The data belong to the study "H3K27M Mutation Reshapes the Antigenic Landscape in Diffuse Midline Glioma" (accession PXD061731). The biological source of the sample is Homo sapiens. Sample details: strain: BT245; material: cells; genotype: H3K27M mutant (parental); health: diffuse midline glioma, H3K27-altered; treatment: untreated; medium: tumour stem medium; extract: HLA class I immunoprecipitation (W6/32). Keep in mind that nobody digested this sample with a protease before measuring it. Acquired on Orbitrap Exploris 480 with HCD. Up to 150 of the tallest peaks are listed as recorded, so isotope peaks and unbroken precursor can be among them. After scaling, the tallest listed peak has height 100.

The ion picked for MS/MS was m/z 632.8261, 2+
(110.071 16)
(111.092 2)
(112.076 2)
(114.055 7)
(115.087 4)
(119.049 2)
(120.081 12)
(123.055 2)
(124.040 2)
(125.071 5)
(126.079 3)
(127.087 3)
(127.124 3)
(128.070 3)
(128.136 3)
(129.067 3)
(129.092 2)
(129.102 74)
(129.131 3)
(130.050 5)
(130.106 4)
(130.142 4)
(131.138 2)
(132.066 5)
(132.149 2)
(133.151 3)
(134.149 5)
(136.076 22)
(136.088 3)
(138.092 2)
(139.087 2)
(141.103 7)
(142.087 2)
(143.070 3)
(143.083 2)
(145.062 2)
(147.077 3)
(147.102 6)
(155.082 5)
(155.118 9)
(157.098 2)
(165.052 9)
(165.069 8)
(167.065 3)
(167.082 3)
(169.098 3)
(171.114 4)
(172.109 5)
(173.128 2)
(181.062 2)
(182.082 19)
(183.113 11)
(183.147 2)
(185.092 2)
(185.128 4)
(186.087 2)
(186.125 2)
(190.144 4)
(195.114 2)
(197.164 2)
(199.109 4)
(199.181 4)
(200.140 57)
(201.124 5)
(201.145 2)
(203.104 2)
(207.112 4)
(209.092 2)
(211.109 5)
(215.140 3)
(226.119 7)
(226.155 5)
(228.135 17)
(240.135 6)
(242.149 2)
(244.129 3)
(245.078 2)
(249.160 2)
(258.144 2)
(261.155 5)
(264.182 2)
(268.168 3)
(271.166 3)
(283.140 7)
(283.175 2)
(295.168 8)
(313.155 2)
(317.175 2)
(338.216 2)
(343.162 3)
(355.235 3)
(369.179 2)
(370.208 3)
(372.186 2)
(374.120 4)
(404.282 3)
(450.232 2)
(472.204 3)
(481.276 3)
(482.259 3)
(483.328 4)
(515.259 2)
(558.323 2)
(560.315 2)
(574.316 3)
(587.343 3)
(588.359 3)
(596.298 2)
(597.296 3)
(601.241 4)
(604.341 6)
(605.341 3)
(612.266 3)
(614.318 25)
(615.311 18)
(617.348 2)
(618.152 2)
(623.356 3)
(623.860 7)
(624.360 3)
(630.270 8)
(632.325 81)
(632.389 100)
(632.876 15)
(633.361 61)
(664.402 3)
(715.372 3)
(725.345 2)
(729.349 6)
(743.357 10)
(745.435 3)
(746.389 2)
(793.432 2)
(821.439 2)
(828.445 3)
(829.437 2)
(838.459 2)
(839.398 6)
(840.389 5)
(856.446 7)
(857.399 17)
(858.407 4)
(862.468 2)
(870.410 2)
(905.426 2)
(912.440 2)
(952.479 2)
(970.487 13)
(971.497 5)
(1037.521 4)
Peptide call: NLDEEKQLLY
ID confidence: almost certain, 99%
Modifications: none
Calculated monoisotopic mass: 1263.6347 Da
Intensity explained: 22%
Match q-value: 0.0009
Protein's organism: Homo sapiens
Peak labels: 200.140 -> a2, 136.076 -> imm(Y), 182.082 -> y1, 228.135 -> b2, 857.399 -> b7, 970.487 -> b8, 295.168 -> y2, 729.349 -> b6, 839.398 -> b7-H2O, 971.497 -> b8+i, 211.109 -> b2-NH3, 840.389 -> b7-NH3, 1037.521 -> y8, 374.120 -> internal DEE, 858.407 -> b7+i, 601.241 -> b5, 483.328 -> internal KQLL, 664.402 -> y5, 472.204 -> b4, 343.162 -> b3, 355.235 -> internal QLL, 793.432 -> y6, 201.145 -> a2+i, 952.479 -> b8-H2O